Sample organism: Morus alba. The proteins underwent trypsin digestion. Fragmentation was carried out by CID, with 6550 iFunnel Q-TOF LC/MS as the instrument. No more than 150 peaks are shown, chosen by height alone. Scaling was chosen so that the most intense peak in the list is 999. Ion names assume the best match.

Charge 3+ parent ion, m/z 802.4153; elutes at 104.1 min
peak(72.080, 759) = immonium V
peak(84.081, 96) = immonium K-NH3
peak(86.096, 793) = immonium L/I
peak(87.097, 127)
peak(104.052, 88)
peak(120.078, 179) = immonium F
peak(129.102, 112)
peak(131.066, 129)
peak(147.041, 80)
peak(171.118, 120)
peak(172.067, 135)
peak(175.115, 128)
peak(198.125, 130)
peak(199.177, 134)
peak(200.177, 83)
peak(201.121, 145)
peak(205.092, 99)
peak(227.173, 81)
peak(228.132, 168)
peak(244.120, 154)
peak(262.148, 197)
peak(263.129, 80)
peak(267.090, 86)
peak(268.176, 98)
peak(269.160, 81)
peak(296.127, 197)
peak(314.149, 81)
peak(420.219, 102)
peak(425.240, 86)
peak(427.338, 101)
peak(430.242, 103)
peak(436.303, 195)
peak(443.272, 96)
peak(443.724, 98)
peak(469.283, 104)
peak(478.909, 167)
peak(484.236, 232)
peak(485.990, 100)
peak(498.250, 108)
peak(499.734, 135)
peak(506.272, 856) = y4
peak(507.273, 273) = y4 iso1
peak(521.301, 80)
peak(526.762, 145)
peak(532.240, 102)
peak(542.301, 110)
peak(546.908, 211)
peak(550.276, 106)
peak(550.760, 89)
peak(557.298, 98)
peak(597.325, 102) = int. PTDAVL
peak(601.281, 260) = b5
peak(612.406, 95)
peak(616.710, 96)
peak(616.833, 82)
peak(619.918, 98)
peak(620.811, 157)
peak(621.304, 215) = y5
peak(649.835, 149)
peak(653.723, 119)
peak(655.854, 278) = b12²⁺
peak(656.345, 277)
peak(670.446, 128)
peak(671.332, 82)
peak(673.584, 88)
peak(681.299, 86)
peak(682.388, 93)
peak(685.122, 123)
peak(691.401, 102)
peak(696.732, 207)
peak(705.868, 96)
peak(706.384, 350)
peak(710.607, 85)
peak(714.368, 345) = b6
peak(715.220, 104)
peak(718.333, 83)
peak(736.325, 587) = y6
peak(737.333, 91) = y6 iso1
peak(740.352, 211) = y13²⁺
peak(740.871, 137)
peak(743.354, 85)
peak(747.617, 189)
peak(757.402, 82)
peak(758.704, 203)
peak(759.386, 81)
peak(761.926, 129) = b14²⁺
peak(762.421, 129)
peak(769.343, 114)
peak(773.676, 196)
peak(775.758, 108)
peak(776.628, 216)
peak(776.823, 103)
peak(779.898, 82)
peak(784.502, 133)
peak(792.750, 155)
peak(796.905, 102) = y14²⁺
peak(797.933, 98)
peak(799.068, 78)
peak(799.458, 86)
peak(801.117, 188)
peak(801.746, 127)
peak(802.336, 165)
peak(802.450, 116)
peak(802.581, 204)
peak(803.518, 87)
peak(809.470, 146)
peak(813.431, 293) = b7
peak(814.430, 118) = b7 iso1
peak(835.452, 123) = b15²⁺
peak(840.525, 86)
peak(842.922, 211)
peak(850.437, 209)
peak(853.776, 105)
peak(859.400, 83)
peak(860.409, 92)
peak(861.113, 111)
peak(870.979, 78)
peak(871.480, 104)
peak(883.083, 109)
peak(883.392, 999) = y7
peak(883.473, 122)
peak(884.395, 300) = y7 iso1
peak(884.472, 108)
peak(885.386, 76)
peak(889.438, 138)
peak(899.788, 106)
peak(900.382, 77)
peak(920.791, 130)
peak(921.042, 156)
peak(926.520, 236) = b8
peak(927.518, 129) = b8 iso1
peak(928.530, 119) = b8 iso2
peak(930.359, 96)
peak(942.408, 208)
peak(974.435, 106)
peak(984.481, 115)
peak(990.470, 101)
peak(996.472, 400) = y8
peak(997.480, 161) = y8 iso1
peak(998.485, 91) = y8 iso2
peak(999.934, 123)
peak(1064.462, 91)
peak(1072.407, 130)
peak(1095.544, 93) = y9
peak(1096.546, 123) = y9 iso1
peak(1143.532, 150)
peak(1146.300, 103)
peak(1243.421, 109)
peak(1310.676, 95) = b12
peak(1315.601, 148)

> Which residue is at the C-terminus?
Arginine, written R.

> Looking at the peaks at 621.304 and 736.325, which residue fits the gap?
The match is aspartate (D): gap 115.021, residue mass 115.027.

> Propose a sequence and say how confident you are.
KDEDLLVLPTDAVLFDDPSFR (very strong)

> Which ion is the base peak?
That's y7 at m/z 883.392, in other words the last 7 residues (FDDPSFR), charge 1+.

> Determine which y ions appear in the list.
y4, y5, y6, y7, y8, y9, y13 and y14.

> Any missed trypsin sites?
The chain stayed uncut after K1, which makes 1.

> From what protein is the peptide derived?
L-ascorbate peroxidase (L484_013363, W9QYX9, Morus notabilis), residues 290 to 310.